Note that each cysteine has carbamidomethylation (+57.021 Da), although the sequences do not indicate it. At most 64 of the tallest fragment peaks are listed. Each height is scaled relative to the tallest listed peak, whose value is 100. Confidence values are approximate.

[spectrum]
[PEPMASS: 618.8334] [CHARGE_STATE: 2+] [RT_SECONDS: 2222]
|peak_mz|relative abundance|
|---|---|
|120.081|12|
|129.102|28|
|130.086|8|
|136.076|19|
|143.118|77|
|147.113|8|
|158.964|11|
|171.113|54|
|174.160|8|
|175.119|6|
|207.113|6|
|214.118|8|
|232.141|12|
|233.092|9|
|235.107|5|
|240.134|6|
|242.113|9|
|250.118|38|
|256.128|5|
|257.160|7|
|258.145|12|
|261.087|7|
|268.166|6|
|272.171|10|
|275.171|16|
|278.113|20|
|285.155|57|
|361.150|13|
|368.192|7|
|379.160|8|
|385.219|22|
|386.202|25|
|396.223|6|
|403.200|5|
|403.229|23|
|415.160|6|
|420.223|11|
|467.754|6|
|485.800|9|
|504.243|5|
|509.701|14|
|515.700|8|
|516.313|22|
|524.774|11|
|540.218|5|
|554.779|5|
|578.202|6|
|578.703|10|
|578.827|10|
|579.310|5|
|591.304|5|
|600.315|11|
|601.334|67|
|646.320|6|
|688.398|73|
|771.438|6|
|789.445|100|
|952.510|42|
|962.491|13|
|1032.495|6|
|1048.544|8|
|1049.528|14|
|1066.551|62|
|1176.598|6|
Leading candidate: AVNYTATIQQK - 99%
Formula: C54H89N15O18; Calculated mass: 1235.6510 Da; Precursor mass error: +1.0 ppm; Explained intensity: 71%; Cleavages seen: 8 of 10; Order taken from the database: A1-V2, A6-T7
Ion assignments: 129.102 y_1-H2O, 130.086 y_1-NH3, 136.076 Y immonium, 143.118 a_2, 147.113 y_1, 171.113 b_2, 214.118 internal VN, 250.118 internal NY-CO, 257.160 a_3, 258.145 y_2-NH3, 275.171 y_2, 278.113 internal NY, 285.155 b_3, 361.150 internal NYT-H2O, 379.160 internal NYT, 385.219 y_3-H2O, 386.202 y_3-NH3, 403.229 y_3, 467.754 y_8-H2O(2+), 516.313 y_4, 524.774 y_9-H2O(2+), 688.398 y_6, 771.438 y_7-H2O, 789.445 y_7, 952.510 y_8, 962.491 b_9, 1048.544 y_9-H2O, 1049.528 y_9-NH3, 1066.551 y_9

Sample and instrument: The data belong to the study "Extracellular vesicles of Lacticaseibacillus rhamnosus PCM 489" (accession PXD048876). Sample details: organism: Lacticaseibacillus rhamnosus; strain: PCM 489; material: extracellular vesicles; medium: MRS agar. Digestion enzyme: trypsin. Instrument used: Q Exactive HF.